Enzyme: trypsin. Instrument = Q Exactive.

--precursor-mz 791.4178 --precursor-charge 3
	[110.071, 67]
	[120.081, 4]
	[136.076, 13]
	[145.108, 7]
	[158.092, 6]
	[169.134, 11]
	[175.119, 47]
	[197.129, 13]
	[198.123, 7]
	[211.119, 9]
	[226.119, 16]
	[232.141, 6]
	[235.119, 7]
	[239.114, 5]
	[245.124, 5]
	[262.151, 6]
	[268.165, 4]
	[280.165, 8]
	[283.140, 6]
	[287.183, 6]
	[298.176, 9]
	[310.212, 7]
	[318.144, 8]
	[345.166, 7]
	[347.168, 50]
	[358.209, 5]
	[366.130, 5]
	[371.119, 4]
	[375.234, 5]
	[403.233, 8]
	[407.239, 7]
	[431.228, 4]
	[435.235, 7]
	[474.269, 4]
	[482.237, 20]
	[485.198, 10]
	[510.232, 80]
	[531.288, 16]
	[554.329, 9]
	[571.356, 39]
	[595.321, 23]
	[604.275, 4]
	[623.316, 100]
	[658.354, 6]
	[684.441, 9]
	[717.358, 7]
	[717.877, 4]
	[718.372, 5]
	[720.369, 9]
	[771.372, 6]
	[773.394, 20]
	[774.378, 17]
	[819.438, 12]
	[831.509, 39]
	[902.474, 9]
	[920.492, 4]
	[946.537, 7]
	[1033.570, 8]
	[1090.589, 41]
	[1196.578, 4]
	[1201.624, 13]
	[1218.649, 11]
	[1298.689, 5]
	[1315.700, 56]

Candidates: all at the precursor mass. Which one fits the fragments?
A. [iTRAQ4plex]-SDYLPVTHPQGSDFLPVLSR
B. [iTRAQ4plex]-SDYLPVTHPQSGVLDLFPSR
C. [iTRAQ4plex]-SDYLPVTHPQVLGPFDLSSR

A, that is, [iTRAQ4plex]-SDYLPVTHPQGSDFLPVLSR. b and y ion matches: 20 for A, 14 for B and 13 for C.

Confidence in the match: 99%
Identified fragments:
  175.119 y1
  262.151 y2
  375.234 y3
  571.356 y5
  684.441 y6
  831.509 y7
  946.537 y8
  1033.570 y9
  1090.589 y10
  1218.649 y11
  1315.700 y12
  658.354 y12++
  232.141 b1
  347.168 b2
  510.232 b3
  623.316 b4
  720.369 b5
  819.438 b6
  920.492 b7
  771.372 b13++
  158.092 y1-NH3
  245.124 y2-NH3
  358.209 y3-NH3
  554.329 y5-NH3
  1201.624 y11-NH3
  717.877 y13-H2O++
  718.372 y13-NH3++
  902.474 b7-H2O
  482.237 a3
  595.321 a4
  169.134 internal PV-CO
  197.129 internal PV
  198.123 internal PQ-CO
  211.119 internal TH-CO
  226.119 internal PQ
  235.119 internal HP
  239.114 internal TH
  280.165 internal PVT-H2O
  283.140 internal PQG
  298.176 internal PVT
  310.212 internal LPV
  435.235 internal PVTH
  485.198 internal PQGSD
  110.071 imm(H)
  120.081 imm(F)
  136.076 imm(Y)
  145.108 whole tag